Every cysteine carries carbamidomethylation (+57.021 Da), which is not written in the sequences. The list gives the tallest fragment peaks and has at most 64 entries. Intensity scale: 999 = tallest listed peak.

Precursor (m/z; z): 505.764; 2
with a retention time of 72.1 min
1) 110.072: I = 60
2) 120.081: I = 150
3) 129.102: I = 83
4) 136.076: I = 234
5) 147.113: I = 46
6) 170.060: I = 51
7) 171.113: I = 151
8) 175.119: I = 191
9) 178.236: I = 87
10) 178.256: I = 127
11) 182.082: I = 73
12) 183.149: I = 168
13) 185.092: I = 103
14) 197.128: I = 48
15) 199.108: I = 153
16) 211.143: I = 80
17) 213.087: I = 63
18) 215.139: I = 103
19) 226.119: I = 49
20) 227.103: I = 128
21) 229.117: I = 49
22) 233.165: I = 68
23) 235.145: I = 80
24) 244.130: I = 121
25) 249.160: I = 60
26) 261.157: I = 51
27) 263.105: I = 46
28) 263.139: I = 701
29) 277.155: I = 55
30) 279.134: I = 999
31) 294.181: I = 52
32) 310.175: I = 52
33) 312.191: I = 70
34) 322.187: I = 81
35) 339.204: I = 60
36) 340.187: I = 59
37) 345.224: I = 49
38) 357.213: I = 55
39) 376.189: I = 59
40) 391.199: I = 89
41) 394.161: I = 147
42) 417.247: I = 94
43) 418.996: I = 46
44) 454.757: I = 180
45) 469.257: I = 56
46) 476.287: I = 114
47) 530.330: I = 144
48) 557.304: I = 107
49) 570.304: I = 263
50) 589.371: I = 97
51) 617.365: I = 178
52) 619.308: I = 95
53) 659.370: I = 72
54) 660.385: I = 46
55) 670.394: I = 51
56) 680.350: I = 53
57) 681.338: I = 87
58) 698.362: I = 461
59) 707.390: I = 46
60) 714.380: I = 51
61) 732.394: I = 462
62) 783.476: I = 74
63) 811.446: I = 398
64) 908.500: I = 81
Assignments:
182.082  y1
279.134  y2
394.161  y3
244.130  b2
391.199  b3
617.365  b5
732.394  b6
226.119  b2-H2O
227.103  b2-NH3
714.380  b6-H2O
589.371  a5
376.189  internal-DFI
120.081  imm. F
136.076  imm. Y
Candidates, best first: {"KDFIIDPY": 0.95}
Modified residues: none; Theoretical neutral mass: 1009.5120 Da; Matched intensity: 34%; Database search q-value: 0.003; Precursor neutral mass: 1009.513 Da; Termini: one end was not made by the enzyme; Order not fixed by the main ion series: K1-D2

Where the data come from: The sample is from Moorella thermoacetica ATCC 39073. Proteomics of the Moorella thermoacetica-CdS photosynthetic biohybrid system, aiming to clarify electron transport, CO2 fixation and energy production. Recorded for this sample: strain: ATCC 39073. Digestion was done with trypsin. Recorded with HCD fragmentation (instrument: Orbitrap Fusion Lumos).